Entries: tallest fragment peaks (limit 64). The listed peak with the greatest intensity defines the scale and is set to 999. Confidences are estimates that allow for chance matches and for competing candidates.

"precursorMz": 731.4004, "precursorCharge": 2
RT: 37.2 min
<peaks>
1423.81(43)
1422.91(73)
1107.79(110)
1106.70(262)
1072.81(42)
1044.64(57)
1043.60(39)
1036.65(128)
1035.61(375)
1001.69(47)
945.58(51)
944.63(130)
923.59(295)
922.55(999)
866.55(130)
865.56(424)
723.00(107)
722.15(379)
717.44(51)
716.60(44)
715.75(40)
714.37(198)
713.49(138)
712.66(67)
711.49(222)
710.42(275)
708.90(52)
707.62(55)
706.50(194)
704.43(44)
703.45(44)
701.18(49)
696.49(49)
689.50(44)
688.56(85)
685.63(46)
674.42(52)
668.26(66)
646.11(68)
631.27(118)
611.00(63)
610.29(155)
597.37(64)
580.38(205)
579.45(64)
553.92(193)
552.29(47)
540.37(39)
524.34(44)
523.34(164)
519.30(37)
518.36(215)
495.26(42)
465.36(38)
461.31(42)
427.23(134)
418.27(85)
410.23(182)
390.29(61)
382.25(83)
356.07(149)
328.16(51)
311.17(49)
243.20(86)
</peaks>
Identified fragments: {"y4": 390.29, "y5 +A": 461.31, "y6 +G": 518.36, "y7 +I": 631.27, "y9 +HP": 865.56, "y10 +G": 922.55, "y11 +L": 1035.61, "y12 +A": 1106.70, "y12^2+": 553.92, "y13^2+ +I": 610.29, "y14^2+ +A": 646.11, "y15^2+ +G": 674.42, "b3 +(+57.02)-GGA": 243.20, "b5 +IA": 427.23, "b6 +L": 540.37, "b7 +G": 597.37, "b10 +HPI": 944.63, "b11 +G": 1001.69, "y8-H2O": 710.42, "b5-NH3": 410.23, "b6-NH3": 523.34, "b7-H2O": 579.45, "b8-NH3": 717.44, "a4": 328.16, "a8": 706.50, "a12": 1044.64, "b13^2+ or b7-NH3": 580.38, "parent-H2O^2+": 722.15, "y6 isotope": 519.30, "b6-NH3 isotope": 524.34, "y9 isotope": 866.55, "y10 isotope": 923.59, "b10 isotope": 945.58, "y11 isotope": 1036.65, "y12 isotope": 1107.79}
Possible sequences:
- (+57.02)-GGAIALGHPIGASGAR	0.75
Observed mass: 1460.786 Da

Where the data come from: The biological material was derived from Staphylococcus aureus subsp. aureus str. Newman. The digestion used trypsin. Fragmentation method: CID. Fragment m/z values are accurate only to about 0.5.